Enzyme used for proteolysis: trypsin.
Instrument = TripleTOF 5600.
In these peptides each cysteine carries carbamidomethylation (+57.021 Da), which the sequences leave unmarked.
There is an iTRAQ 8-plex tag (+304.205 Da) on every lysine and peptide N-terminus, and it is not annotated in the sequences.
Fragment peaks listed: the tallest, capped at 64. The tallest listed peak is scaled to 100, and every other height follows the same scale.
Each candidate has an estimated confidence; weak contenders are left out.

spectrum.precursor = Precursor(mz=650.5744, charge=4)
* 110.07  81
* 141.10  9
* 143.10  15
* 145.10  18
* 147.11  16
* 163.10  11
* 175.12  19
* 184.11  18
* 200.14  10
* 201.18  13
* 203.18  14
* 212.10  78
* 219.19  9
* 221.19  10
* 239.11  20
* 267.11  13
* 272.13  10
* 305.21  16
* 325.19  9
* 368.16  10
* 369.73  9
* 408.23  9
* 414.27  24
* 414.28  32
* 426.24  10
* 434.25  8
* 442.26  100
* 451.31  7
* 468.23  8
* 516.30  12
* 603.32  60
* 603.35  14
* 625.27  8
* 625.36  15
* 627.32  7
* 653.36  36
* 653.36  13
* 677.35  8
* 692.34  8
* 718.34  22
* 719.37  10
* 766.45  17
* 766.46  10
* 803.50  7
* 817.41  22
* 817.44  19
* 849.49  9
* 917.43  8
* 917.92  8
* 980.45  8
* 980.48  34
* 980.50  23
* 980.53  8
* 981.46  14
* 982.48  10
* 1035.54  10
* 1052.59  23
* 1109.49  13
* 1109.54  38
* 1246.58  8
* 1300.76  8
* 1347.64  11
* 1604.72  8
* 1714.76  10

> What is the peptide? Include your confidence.
HPNITQGAETHEYVN(deam)SNLNR
How sure: 0.98

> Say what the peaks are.
110.07 imm. H, 175.12 y1, 184.11 internal-PN-CO, 212.10 internal-PN, 239.11 internal-TH, 267.11 internal-HE, 272.13 y2-NH3, 305.21 intact tag, 368.16 internal-ETH, 414.28 a1, 434.25 b5++, 442.26 b1, 516.30 y4, 603.32 y5, 625.36 a3, 653.36 b3, 677.35 b10++, 718.34 y6, 766.45 b4, 817.41 y7, 849.49 b5-H2O, 917.43 y16++, 980.48 y8, 1035.54 b7-NH3, 1052.59 b7, 1109.54 y9, 1246.58 y10, 1347.64 y11, 1604.72 y14, 1714.76 y15-H2O